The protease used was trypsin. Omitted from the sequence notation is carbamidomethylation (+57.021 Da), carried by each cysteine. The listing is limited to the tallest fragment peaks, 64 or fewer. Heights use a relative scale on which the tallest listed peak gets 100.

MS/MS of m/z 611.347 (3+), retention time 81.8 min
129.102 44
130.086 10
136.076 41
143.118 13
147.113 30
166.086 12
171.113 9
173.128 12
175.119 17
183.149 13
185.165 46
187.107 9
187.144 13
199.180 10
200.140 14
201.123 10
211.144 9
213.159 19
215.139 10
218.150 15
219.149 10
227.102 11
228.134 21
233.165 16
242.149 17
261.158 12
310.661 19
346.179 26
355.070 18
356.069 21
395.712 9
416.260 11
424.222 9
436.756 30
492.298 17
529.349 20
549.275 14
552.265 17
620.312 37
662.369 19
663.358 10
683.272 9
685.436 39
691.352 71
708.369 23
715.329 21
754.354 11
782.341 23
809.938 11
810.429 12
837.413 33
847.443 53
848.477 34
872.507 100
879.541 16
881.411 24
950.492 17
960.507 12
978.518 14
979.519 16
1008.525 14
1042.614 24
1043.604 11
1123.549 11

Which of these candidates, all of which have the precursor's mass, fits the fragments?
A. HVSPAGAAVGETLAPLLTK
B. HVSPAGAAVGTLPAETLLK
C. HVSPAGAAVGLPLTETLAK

Which one? C, HVSPAGAAVGLPLTETLAK.

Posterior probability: 99%
Peaks accounted for:
129.102 y1-H2O
130.086 y1-NH3
147.113 y1
200.140 y2-H2O
201.123 y2-NH3
218.150 y2
228.134 int(AVG)
242.149 int(AAV)
310.661 b7++
346.179 b8++
395.712 b9++
424.222 b10++
436.756 y8++
549.275 b6
620.312 b7
662.369 y6
663.358 a8
691.352 b8
847.443 b10
872.507 y8
1042.614 y10